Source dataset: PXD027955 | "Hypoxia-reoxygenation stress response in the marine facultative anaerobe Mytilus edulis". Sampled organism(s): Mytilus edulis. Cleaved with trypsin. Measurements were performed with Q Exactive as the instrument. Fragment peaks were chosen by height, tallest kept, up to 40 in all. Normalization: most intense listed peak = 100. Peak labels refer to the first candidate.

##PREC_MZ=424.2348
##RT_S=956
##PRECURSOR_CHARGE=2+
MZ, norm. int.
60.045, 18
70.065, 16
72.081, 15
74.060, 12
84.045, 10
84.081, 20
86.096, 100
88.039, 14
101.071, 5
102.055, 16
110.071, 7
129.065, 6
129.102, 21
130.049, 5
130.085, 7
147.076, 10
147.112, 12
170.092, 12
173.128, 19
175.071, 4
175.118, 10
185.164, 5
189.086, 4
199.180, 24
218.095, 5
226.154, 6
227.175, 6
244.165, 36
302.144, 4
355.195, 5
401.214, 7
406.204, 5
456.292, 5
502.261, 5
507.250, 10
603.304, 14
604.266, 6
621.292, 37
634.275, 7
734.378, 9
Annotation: 175.12 is y1 | 406.20 is y4 | 507.25 is y5 | 621.29 is y6 | 734.38 is y7 | 227.18 is b2 | 302.14 is y3-NH3 | 604.27 is y6-NH3 | 199.18 is a2 | 60.05 is imm S | 74.06 is imm T | 86.10 is imm L/I
Candidate: ILNTSSGR (99%)
Elemental formula: C34H62N12O13; Mass error: -1.0 ppm; Cleavages seen: 5 of 7; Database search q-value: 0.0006; Protein match: 3-hydroxyisobutyrate dehydrogenase (MEDL_69258, A0A8S3VNM0); Species: Mytilus edulis; Measured neutral mass: 846.455 Da; Order not fixed by the main ion series: S5-G7